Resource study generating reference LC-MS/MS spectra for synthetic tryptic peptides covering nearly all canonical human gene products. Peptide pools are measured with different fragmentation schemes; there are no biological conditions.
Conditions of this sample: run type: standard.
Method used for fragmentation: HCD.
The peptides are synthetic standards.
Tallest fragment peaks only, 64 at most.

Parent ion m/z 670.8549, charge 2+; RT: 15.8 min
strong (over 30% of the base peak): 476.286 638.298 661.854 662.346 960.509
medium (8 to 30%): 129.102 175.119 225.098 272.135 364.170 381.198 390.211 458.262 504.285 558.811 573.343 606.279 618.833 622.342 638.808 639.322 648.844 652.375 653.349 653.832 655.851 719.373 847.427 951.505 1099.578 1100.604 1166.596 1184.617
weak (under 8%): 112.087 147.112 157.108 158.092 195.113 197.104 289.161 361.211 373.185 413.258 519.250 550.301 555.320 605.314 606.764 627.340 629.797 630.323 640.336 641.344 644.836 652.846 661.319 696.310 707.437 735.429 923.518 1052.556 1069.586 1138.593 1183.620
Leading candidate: SHRLQLSETNR, 99%
PTMs: none
Calculated mass: 1339.6957 Da
Mass error: -0.3 ppm
Explained intensity: 58%
Precursor neutral mass: 1339.695 Da
Assigned peaks:
112.087	imm. R-17
157.108	y1-18
158.092	y1-17
175.119	y1
197.104	a2
225.098	b2
272.135	y2-17
289.161	y2
364.170	b3-17
373.185	y3-17
381.198	b3
390.211	y3
519.250	y4
550.301	y9-17^2+
558.811	y9^2+
605.314	b5-17
606.279	y5
618.833	y10-17^2+
622.342	b5
627.340	y10^2+
661.854	precursor-18^2+
662.346	precursor-17^2+
719.373	y6
735.429	b6
847.427	y7
951.505	b8
960.509	y8
1052.556	b9
1099.578	y9-17
1138.593	a10
1166.596	b10